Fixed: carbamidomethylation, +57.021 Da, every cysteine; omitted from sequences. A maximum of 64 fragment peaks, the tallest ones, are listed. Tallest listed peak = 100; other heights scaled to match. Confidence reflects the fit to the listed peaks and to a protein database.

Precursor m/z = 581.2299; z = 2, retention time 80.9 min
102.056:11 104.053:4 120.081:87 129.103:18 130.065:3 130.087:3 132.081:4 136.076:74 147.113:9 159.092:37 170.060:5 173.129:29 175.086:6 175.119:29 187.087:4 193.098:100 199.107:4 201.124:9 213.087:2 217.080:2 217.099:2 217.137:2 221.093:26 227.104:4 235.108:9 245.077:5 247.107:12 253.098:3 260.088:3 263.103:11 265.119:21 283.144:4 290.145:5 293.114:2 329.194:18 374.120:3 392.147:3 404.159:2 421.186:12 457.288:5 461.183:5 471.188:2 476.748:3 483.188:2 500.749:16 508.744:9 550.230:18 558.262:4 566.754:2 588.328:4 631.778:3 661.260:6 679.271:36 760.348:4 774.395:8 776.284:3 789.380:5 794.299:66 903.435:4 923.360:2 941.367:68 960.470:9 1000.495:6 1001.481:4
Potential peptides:
1) GYFDEEMN(+0.98)R, 99%
Mods: deamidation on N8
Bond coverage: 7 of 8
Observed mass: 1160.445 Da
Ion assignments: 175.119 -> y(1), 290.145 -> y(2), 421.186 -> y(3), 550.230 -> y(4), 679.271 -> y(5), 794.299 -> y(6), 941.367 -> y(7), 471.188 -> y(7)^2, 221.093 -> b(2), 483.188 -> b(4), 404.159 -> y(3)-17, 661.260 -> y(5)-18, 776.284 -> y(6)-18, 923.360 -> y(7)-18, 193.098 -> a(2), 235.108 -> int(FD-28), 245.077 -> int(DE), 263.103 -> int(FD), 374.120 -> int(DEE), 392.147 -> int(FDE), 102.056 -> imm. E, 104.053 -> imm. M, 120.081 -> imm. F, 136.076 -> imm. Y

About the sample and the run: Sample source (organism): Homo sapiens. Conditions of this sample: material: cell line. For digestion, trypsin was used. How were the ions fragmented? By HCD.